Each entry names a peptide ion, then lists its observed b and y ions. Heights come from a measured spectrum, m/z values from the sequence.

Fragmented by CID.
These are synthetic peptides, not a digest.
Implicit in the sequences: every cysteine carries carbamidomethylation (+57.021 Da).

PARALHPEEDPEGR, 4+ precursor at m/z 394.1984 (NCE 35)
116.574 1 y2^2+
169.097 1 b2
175.119 1 y1
181.095 1 y3^2+
216.131 1 b6^3+
229.622 39 y4^2+
232.140 36 y2
248.482 1 b7^3+
255.163 1 b5^2+
287.135 2 y5^2+
291.496 7 b8^3+
323.693 19 b6^2+
325.198 1 b3
334.510 8 b9^3+
351.656 1 y6^2+
361.183 15 y3
372.219 1 b7^2+
372.853 100 b10^3+
405.204 7 b11^3+
416.178 1 y7^2+
436.741 3 b8^2+
448.218 25 b12^3+
458.236 16 y4
464.704 10 y8^2+
467.225 1 b13^3+
469.232 1 y12^3+
501.262 7 b9^2+
509.319 1 b5
558.775 83 b10^2+
573.263 1 y5
589.775 1 y10^2+
607.302 35 b11^2+
646.378 2 b6
702.305 1 y6
703.345 1 y12^2+

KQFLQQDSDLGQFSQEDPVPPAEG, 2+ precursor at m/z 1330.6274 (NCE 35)
373.172 1 y4
404.229 1 b3
470.225 100 y5
517.313 1 b4
569.293 1 y6
645.372 2 b5
666.346 10 y7
768.378 1 b13^2+
773.430 2 b6
781.373 6 y8
875.923 1 b15^2+
888.457 8 b7
910.415 2 y9
940.445 1 b16^2+
975.489 2 b8
997.958 2 b17^2+
1038.474 3 y10
1046.484 1 b18^2+
1090.516 14 b9
1096.019 5 b19^2+
1125.506 7 y11
1144.545 4 b20^2+
1193.072 1 b21^2+
1203.600 18 b10
1228.590 7 b22^2+
1260.622 4 b11
1272.574 6 y12
1293.111 18 b23^2+
1388.680 8 b12
1400.633 2 y13
1457.654 12 y14
1535.749 11 b13
1570.738 5 y15
1622.781 4 b14
1685.765 1 y16
1750.839 3 b15
1772.797 4 y17
1879.882 9 b16
1887.824 1 y18
1994.909 15 b17

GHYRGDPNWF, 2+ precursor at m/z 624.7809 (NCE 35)
195.088 2 b2
286.140 1 b5^2+
352.166 4 y2
358.151 2 b3
392.180 1 b7^2+
446.209 2 y7^2+
449.202 8 b8^2+
466.208 1 y3
514.252 2 b4
542.241 100 b9^2+
563.261 15 y4
571.274 1 b5
596.270 6 y9^2+
678.288 1 y5
686.300 27 b6
735.310 1 y6
783.353 1 b7
891.411 2 y7
897.396 15 b8
1054.474 4 y8
1083.475 2 b9